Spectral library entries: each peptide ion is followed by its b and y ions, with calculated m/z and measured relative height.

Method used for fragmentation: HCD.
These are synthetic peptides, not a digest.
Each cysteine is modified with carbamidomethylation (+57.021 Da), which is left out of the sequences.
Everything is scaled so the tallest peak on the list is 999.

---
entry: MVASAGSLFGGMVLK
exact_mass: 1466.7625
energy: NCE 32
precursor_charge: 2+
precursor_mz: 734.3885
mz: [1336.7294,1237.6609,1166.6238,1079.5918,1008.5547,978.4713,951.5332,864.5012,751.4171,717.3600,604.3487,583.8156,547.3272,490.3058,460.2224,389.1853,359.2653,302.1533,260.1969,231.1162,147.1128]
intensity: [40,759,480,370,859,30,230,200,509,20,410,20,100,60,30,100,110,330,170,999,150]
ann: ["y14","y13","y12","y11","y10","b11","y9","y8","y7","b8","y6","y12 2+","y5","y4","b5","b4","y3","b3","y2","b2","y1"]

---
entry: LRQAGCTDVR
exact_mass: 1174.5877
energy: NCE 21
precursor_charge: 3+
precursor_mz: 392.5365
mz: [707.3141,686.3403,650.2927,531.7591,526.3096,490.2620,469.2881,451.7111,398.2510,394.1976,389.6793,389.2143,354.1607,343.6738,325.6500,274.1874,270.1924,263.6584,245.6346,235.1477,199.6292,175.1190]
intensity: [150,180,310,160,589,999,190,40,210,20,10,480,20,140,160,699,60,180,170,90,40,60]
ann: ["y6","b6","y5","y9 2+","b5","y4","b4","b8 2+","b3","b7 2+","y7 2+","y3","y6 2+","b6 2+","y5 2+","y2","b2","b5 2+","y4 2+","b4 2+","b3 2+","y1"]

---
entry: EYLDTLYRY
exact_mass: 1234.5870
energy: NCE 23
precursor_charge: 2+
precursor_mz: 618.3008
mz: [1106.5516,1054.5204,943.4883,898.4193,830.4043,735.3560,715.3774,622.2719,614.3297,553.7795,521.2242,501.2456,472.2478,406.1973,358.1923,338.1823,293.1132,182.0812]
intensity: [20,30,639,10,999,40,619,50,529,50,60,759,140,100,10,310,519,120]
ann: ["y8","b8","y7","b7","y6","b6","y5","b5","y4","y8 2+","b4","y3","y7 2+","b3","y5 2+","y2","b2","y1"]

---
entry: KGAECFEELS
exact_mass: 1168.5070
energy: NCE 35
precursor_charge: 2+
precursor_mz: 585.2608
mz: [1064.4717,951.3876,822.3451,693.3025,546.2341,411.6762,386.2034,347.1549,273.6207,257.1608,219.1339,186.1237,106.0499]
intensity: [60,999,450,330,270,50,100,10,30,40,260,10,290]
ann: ["b9","b8","b7","b6","b5","b7 2+","b4","b6 2+","b5 2+","b3","y2","b2","y1"]

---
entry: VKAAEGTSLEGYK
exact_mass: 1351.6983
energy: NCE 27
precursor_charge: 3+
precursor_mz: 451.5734
mz: [983.4680,857.4727,854.4254,797.4039,744.3887,696.3563,657.3566,627.3223,609.3243,556.3090,522.2720,499.2875,496.2402,399.2056,370.2449,367.1976,348.6818,329.1819,310.1761,305.1658,299.2078,278.6581,250.1474,228.1707,147.1128]
intensity: [20,30,80,60,170,809,100,160,609,140,20,70,999,60,30,500,70,40,100,100,20,20,30,100,210]
ann: ["y9","b9","y8","y7","b8","y6","b7","y12 2+","y5","b6","b11 2+","b5","y4","y7 2+","b4","y3","y6 2+","b7 2+","y2","y5 2+","b3","b6 2+","b5 2+","b2","y1"]

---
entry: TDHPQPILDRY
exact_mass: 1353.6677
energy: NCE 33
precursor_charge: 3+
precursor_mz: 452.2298
mz: [1001.5414,789.3890,776.4301,679.3774,676.3049,579.2521,566.2933,453.2092,451.1936,388.7187,354.1408,338.6561,338.1823,290.1297,217.0819,182.0812]
intensity: [20,20,170,150,50,559,999,200,70,40,270,40,200,80,10,160]
ann: ["y8","b7","y6","y5","b6","b5","y4","y3","b4","y6 2+","b3","b6 2+","y2","b5 2+","b2","y1"]

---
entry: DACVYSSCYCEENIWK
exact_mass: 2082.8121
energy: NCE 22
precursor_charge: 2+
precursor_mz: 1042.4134
mz: [1937.7139,1751.6346,1737.7247,1638.6562,1524.5076,1475.5930,1395.4650,1388.5609,1301.5289,1266.4224,1141.4983,1106.3917,978.4349,949.3813,943.3284,869.3660,819.8318,818.4043,783.2978,696.2657,689.3617,609.2337,560.3191,446.2762,446.1704,347.1020,333.1921,187.0713,147.1128]
intensity: [70,200,160,959,70,999,30,549,390,40,280,60,290,270,60,100,140,140,60,270,110,559,270,120,939,959,759,30,160]
ann: ["b15","b14","y13","y12","b12","y11","b11","y10","y9","b10","y8","b9","y7","y14 2+","b8","y13 2+","y12 2+","y6","b7","b6","y5","b5","y4","y3","b4","b3","y2","b2","y1"]

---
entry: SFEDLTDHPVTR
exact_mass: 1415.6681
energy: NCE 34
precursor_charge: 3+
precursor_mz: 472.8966
mz: [825.4213,724.3737,609.3467,591.7911,527.2698,472.2878,469.7563,413.2143,375.2350,362.6905,305.1770,276.1666,236.6475,235.1077,175.1190]
intensity: [165,129,376,188,165,999,129,129,24,24,118,59,24,141,223]
ann: ["y7","y6","y5","y10 2+","y9 2+","y4","y8 2+","y7 2+","y3","y6 2+","y5 2+","y2","y4 2+","b2","y1"]

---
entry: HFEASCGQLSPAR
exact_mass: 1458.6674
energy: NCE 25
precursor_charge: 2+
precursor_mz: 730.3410
mz: [1322.6157,1175.5474,1117.4731,1046.5048,1030.4410,975.4677,888.4356,732.2770,728.4050,661.8115,572.2463,543.3250,485.2143,430.2408,414.1772,343.2088,285.1346,175.1190]
intensity: [420,999,110,320,150,220,120,40,110,200,50,40,130,130,150,120,759,40]
ann: ["y12","y11","b10","y10","b9","y9","y8","b6","y7","y12 2+","b5","y5","b4","y4","b3","y3","b2","y1"]

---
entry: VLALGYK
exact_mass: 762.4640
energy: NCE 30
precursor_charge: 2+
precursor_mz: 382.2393
mz: [664.4028,551.3188,480.2816,367.1976,310.1761,284.1969,213.1598,147.1128]
intensity: [440,999,210,320,140,40,230,130]
ann: ["y6","y5","y4","y3","y2","b3","b2","y1"]